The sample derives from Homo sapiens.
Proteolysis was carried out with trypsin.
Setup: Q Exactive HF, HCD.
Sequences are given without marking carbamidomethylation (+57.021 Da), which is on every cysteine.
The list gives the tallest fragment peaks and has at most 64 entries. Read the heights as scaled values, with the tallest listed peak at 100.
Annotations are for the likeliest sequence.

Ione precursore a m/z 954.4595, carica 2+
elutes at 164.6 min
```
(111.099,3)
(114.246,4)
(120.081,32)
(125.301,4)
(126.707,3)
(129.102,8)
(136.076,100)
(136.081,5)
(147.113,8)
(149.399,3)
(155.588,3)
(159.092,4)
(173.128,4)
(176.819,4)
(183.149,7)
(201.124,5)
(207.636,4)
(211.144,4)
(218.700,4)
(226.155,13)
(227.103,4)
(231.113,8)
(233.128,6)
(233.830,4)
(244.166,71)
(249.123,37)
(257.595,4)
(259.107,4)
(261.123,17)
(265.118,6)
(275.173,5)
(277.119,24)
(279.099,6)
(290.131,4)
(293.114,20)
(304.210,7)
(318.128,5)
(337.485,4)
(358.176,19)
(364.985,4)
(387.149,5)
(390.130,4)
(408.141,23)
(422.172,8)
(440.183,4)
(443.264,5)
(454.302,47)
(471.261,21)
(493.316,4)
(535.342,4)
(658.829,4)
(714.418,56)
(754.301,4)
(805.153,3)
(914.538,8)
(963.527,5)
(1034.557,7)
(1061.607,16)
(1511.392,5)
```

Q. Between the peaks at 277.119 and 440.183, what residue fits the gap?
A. The separation is 163.064, consistent with tyrosine (Y) at residue mass 163.063.

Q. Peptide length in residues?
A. Number of residues: 15.

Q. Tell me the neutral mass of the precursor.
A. Multiplying (m/z − 1.00728) by 2 gives a neutral mass of 1906.904 Da.

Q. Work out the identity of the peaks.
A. 120.081 immonium F, 129.102 y1-H2O, 136.076 immonium Y, 147.113 y1, 173.128 internal SI-CO, 183.149 internal IP-CO, 201.124 internal SI, 211.144 internal IP, 226.155 y2-H2O, 233.128 internal PY-CO, 244.166 y2, 249.123 a2, 259.107 b2-H2O, 261.123 internal PY, 265.118 internal YE-CO, 277.119 b2, 279.099 internal DY, 293.114 internal YE, 358.176 internal PYP, 390.130 internal YED-H2O, 408.141 internal YED, 422.172 b3-H2O, 440.183 b3, 454.302 y4, 471.261 internal IPYP, 714.418 y6, 914.538 y8, 1061.607 y9

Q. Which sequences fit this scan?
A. EFYEDYFSIPYPLPK
Confidence: 99%